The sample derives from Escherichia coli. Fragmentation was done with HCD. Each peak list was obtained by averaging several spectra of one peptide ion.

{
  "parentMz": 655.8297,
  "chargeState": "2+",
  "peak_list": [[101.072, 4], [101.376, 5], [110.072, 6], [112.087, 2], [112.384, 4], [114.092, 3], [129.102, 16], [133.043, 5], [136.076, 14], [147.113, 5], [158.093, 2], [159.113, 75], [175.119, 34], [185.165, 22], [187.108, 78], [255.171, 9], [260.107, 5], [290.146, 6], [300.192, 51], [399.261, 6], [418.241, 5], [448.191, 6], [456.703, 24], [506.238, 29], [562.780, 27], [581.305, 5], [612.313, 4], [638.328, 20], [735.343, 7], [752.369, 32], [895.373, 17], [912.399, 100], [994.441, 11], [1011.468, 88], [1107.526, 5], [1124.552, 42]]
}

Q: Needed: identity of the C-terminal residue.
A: R (arginine).

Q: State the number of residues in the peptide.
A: 11 amino acid residues.

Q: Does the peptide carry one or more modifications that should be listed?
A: Yes, the peptide bears carbamidomethylation on C5.

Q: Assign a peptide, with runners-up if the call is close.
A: SVIVC(+57.02)NGYKDR
P(correct): 0.99

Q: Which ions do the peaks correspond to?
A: 912.399 y7; 1011.468 y8; 187.108 b2; 159.113 a2; 300.192 b3; 1124.552 y9; 175.119 y1; 752.369 y6; 506.238 y8^2+; 562.780 y9^2+; 456.703 y7^2+; 638.328 y5; 895.373 y7-17; 136.076 immonium Y; 994.441 y8-17; 735.343 y6-17; 448.191 y7-17^2+; 290.146 y2; 399.261 b4; 1107.526 y9-17; 133.043 immonium C(cam); 418.241 y3; 581.305 y4; 260.107 int VC(+57.02); 612.313 y10^2+; 158.093 y1-17; 112.087 immonium R-17

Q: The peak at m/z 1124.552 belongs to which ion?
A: m/z 1124.552 is y9: the last 9 residues (IVCNGYKDR), charge 1+.

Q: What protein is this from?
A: Biosynthetic arginine decarboxylase (speA, P21170), residues 167 to 177.

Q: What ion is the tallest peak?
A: The peak at m/z 912.399 comes from y7, that is, the last 7 residues (CNGYKDR), charge 1+.

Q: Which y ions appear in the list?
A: y1, y2, y3, y4, y5, y6, y7, y8, y9 and y10.